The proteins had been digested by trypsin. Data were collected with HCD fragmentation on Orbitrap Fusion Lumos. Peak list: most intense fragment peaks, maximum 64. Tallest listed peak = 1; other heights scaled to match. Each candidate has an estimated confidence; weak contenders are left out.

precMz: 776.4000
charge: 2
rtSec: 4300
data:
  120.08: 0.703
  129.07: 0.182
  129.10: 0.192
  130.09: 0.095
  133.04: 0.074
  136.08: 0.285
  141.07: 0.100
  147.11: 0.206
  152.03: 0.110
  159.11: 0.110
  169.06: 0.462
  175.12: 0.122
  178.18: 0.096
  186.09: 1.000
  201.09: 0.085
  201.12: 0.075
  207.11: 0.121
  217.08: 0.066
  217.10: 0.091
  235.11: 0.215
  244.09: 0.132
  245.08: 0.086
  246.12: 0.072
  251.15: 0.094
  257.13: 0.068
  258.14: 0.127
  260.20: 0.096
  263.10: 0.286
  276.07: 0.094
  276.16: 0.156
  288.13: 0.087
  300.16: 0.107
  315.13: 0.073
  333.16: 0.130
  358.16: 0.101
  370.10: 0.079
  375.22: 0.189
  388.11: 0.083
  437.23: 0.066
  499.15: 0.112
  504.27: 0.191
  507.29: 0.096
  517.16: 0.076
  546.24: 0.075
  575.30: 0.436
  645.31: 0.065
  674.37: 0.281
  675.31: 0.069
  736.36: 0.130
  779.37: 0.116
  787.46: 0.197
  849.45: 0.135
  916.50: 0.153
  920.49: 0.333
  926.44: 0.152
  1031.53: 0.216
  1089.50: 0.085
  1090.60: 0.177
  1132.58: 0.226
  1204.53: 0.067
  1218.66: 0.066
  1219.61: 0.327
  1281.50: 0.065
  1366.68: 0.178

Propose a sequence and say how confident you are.
FDAGAGIALNDNFVK - 99%

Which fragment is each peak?
immonium F 120.08, y1-18 129.10, y1-17 130.09, y1 147.11, int. GAG 186.09, a2 235.11, int. DAG 244.09, int. AGAG 257.13, b2 263.10, int. DAGA 315.13, y4 507.29, y6 736.36, y7 849.45, y8 920.49, y10 1090.60, y12 1218.66

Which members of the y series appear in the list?
y1, y4, y6, y7, y8, y10 and y12.

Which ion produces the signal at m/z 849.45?
mz=849.45; ion=y7; description=the last 7 residues (LNDNFVK), charge 1+

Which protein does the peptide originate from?
Glyceraldehyde-3-phosphate dehydrogenase (Gapdh, P16858, Mus musculus), residues 293 to 307; it is shared, with other genes numbering 3.

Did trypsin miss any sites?
None were missed.